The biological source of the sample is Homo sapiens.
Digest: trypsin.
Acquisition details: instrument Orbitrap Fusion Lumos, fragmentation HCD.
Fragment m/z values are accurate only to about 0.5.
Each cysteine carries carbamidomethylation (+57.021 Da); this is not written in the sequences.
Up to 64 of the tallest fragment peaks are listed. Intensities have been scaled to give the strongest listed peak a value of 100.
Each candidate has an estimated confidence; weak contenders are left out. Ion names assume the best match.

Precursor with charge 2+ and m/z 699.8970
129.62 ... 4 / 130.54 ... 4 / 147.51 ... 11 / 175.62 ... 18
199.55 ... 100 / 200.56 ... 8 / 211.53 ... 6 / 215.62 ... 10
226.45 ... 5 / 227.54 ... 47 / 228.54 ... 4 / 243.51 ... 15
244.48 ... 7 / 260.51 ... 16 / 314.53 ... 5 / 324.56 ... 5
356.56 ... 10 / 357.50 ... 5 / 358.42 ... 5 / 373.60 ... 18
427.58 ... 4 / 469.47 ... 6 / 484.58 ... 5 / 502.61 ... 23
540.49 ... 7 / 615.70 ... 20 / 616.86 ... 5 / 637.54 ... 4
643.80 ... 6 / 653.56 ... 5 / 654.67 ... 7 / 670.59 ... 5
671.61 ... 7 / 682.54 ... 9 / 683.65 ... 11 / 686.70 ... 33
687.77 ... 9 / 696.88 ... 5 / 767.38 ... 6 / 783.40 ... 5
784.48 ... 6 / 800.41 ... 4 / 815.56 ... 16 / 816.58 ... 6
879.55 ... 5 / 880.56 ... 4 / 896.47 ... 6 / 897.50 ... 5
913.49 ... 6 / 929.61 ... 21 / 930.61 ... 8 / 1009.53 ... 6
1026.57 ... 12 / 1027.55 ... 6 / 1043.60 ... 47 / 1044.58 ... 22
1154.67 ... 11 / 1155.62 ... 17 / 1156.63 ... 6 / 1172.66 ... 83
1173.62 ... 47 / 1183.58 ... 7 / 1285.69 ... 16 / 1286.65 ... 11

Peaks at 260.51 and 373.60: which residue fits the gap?
The distance between the peaks is 113.09, which fits the residue mass of leucine or isoleucine (L/I), 113.08.

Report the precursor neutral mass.
1397.779 Da, where the mass equals 2 times (m/z − 1.00728).

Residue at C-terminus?
Lysine, written K.

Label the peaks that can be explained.
227.54 [b2-17]; 686.70 [y6]; 502.61 [y4]; 929.61 [y8]; 615.70 [y5]; 373.60 [y3]; 260.51 [y2]; 243.51 [y2-17]; 1026.57 [b9 or y9]; 147.51 [y1]; 356.56 [b3-17 or y3-17]; 687.77 [y6 isotope]; 930.61 [y8 isotope]; 784.48 [b7]; 484.58 [y4-18]; 616.86 [y5 isotope]; 226.45 [b2-18]

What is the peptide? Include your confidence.
* KDEPDKAIELLK [very high]

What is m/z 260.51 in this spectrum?
That peak, m/z 260.51, is y2: the last 2 residues (LK), charge 1+.

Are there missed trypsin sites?
Missed cleavages: 2; C-terminal to K1 and K6.

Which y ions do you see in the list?
y1, y2, y3, y4, y5, y6 and y8.